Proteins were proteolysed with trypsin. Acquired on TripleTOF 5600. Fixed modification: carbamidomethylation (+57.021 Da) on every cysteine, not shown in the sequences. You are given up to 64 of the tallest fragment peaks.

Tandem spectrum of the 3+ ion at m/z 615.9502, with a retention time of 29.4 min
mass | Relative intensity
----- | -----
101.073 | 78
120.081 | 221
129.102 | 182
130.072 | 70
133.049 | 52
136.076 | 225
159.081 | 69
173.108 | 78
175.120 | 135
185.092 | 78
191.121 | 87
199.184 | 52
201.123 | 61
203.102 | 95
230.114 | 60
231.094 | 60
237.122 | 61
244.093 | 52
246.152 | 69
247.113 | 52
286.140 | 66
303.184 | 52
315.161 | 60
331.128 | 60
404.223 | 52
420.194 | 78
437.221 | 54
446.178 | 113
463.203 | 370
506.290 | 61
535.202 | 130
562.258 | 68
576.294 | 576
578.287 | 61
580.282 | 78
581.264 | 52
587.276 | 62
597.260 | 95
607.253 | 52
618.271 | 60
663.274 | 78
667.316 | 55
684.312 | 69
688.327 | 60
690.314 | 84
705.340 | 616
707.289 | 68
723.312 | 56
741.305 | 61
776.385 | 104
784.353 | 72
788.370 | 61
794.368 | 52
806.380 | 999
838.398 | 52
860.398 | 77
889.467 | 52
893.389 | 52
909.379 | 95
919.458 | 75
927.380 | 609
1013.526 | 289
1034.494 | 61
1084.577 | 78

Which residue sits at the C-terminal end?
Residue: arginine (R).

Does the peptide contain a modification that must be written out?
None.

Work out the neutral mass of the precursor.
1844.829 Da, the result of (m/z minus 1.00728) times 3.

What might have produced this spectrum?
YTQGFSGADITEICQR (confident)

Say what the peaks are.
806.380 is y6 | 705.340 is y5 | 927.380 is b9 | 576.294 is y4 | 463.203 is y3 | 136.076 is imm(Y) | 120.081 is imm(F) | 175.120 is y1 | 446.178 is y3-NH3 | 909.379 is b9-H2O | 597.260 is b5 | 690.314 is y12-NH3(2+) | 919.458 is y7 | 684.312 is b6 | 237.122 is a2 | 1034.494 is y8 | 788.370 is y6-H2O | 230.114 is internal TQ | 723.312 is b7-H2O | 244.093 is internal GAD